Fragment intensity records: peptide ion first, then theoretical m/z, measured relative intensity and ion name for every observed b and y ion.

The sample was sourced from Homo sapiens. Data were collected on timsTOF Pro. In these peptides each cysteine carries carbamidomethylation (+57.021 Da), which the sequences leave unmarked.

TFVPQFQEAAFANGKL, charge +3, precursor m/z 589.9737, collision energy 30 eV
```
249.123	0.84 (b2+)
317.218	0.36 (y3+)
348.192	0.39 (b3+)
431.261	1.00 (y4+)
502.298	0.38 (y5+)
573.303	0.57 (b5+)
649.367	0.42 (y6+)
710.865	0.62 (y13++)
720.372	0.55 (b6+)
720.404	0.66 (y7+)
791.441	0.24 (y8+)
848.430	0.36 (b7+)
920.484	0.46 (y9+)
1048.542	0.33 (y10+)
```

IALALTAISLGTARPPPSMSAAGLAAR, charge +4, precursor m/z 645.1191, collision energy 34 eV
```
246.156	0.23 (y2+)
298.213	0.30 (b3+)
317.193	0.32 (y3+)
369.250	0.25 (b4+)
430.277	0.32 (y4+)
487.299	0.78 (y5+)
558.336	1.00 (y6+)
564.795	0.82 (y12++)
583.381	0.18 (b6+)
613.322	0.57 (y13++)
629.373	0.08 (y7+)
654.419	0.34 (b7+)
676.917	0.08 (b14++)
691.372	0.13 (y14++)
716.405	0.54 (y8+)
726.891	0.25 (y15++)
767.503	0.15 (b8+)
777.414	0.36 (y16++)
805.925	0.34 (y17++)
847.445	0.28 (y9+)
862.467	0.30 (y18++)
905.983	0.27 (y19++)
934.477	0.07 (y10+)
962.525	0.35 (y20++)
1024.640	0.19 (b11+)
1031.530	0.33 (y11+)
1128.583	0.16 (y12+)
1225.636	0.03 (y13+)
```

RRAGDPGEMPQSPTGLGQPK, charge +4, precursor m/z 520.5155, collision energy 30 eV
```
244.166	0.42 (y2+)
278.651	0.49 (b5++)
399.229	0.64 (y8++)
420.210	1.00 (b8++)
429.246	0.35 (y4+)
441.268	0.61 (b4+)
442.745	0.71 (y9++)
485.730	0.75 (b9++)
542.330	0.37 (y5+)
555.301	0.29 (y11++)
556.295	0.65 (b5+)
598.285	0.59 (b11++)
599.351	0.51 (y6+)
641.802	0.58 (b12++)
700.399	0.44 (y7+)
710.369	0.40 (b7+)
762.380	0.66 (y15++)
797.452	0.44 (y8+)
839.412	0.55 (b8+)
884.484	0.45 (y9+)
970.452	0.32 (b9+)
```

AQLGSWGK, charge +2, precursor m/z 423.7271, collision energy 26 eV
```
200.103	0.70 (b2+)
390.214	0.78 (y3+)
477.246	0.79 (y4+)
534.267	1.00 (y5+)
647.351	0.63 (y6+)
775.410	0.41 (y7+)
```

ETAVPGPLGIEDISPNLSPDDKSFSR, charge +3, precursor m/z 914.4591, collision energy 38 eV
```
231.098	0.38 (b2+)
262.151	0.35 (y2+)
302.135	0.41 (b3+)
370.190	0.32 (y6++)
401.203	0.72 (b4+)
427.704	0.40 (y7++)
476.230	0.71 (y8++)
496.251	0.21 (y4+)
498.256	0.29 (b5+)
519.746	0.34 (y9++)
555.277	0.38 (b6+)
624.346	0.45 (y5+)
652.330	0.24 (b7+)
681.836	0.57 (y12++)
725.352	0.43 (y13++)
739.373	0.28 (y6+)
765.414	0.30 (b8+)
781.894	0.43 (y14++)
839.408	0.39 (y15++)
854.400	0.18 (y7+)
903.929	0.04 (y16++)
951.453	0.25 (y8+)
960.471	0.13 (y17++)
988.982	0.27 (y18++)
1038.485	0.04 (y9+)
1064.562	0.24 (b11+)
1094.050	0.30 (y20++)
1122.561	0.37 (y21++)
1123.563	0.31 (b22++)
1171.087	1.00 (y22++)
1220.621	0.18 (y23++)
1362.665	0.09 (y12+)
1449.697	0.19 (y13+)
```

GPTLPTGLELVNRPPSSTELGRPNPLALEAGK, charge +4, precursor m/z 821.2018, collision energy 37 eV
```
256.129	1.00 (b3+)
275.171	0.62 (y3+)
369.213	0.90 (b4+)
517.298	0.80 (y5+)
567.314	0.84 (b6+)
798.472	0.68 (y8+)
1208.669	0.66 (y23++)
```

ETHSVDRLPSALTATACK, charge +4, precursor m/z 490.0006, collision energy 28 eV
```
307.143	0.57 (y2+)
368.156	0.30 (b3+)
378.181	0.33 (y3+)
413.196	1.00 (b7++)
455.188	0.41 (b4+)
469.738	0.72 (b8++)
479.228	0.65 (y4+)
550.265	0.60 (y5+)
561.781	0.63 (b10++)
597.299	0.54 (b11++)
651.313	0.50 (y6+)
702.369	0.74 (y13++)
764.397	0.32 (y7+)
```

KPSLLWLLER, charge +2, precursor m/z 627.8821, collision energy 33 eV
```
226.155	0.78 (b2+)
304.162	0.93 (y2+)
426.271	0.47 (b4+)
530.330	1.00 (y4+)
539.355	0.19 (b5+)
716.409	0.53 (y5+)
829.493	0.36 (y6+)
942.577	0.89 (y7+)
1029.609	0.47 (y8+)
1126.662	0.49 (y9+)
```